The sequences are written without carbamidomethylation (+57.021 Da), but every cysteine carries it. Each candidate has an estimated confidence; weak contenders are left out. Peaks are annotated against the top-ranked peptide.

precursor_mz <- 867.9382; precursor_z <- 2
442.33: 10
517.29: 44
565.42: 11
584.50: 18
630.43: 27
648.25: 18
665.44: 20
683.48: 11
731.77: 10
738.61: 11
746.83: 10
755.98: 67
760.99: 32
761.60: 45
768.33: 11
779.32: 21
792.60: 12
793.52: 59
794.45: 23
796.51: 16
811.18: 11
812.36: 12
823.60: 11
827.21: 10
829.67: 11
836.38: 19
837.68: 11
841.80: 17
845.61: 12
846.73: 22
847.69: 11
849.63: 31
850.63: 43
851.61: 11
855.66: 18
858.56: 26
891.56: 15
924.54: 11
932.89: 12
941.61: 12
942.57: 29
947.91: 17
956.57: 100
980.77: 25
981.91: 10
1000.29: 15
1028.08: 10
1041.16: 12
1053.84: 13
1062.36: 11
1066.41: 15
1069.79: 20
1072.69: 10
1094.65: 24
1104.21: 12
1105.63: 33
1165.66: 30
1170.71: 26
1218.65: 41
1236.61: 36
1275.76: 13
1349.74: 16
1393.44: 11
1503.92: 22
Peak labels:
mz,ion
517.29,y(5)
630.43,y(6) +L
793.52,y(7) +Y
956.57,y(8) +Y
1069.79,y(9) +I
1170.71,y(10) +T
755.98,y(13)++ +PNE
565.42,b(5)
942.57,b(8) +TIY
1105.63,b(9) +Y
1218.65,b(10) +L
1275.76,b(11) +G
1503.92,b(13) +DI
442.33,y(4)-H2O
924.54,b(8)-H2O
794.45,y(7) iso1
Proposed peptide: [Gln->pyro-Glu]-QLPNETIYYLGDIGR 99%
Theoretical neutral mass: 1733.8625 Da
Matched intensity: 40%
Protein: Glutamate racemase (murI, A6QG53)
Location: 24-38

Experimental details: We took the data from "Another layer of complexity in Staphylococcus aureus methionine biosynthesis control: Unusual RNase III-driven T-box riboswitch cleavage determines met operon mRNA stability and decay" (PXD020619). Derived from Staphylococcus aureus subsp. aureus str. Newman. Sample details: strain: Newman; material: cells; medium: chemically defined medium without methionine; treatment: methionine addition after methionine deprivation; dose: 10 mM methionine; time: 240 min after methionine addition; method: Orbitrap Elite, label-free. Proteolysis: trypsin. These are CID spectra. Fragments were measured at unit resolution, so match them within 0.5 m/z.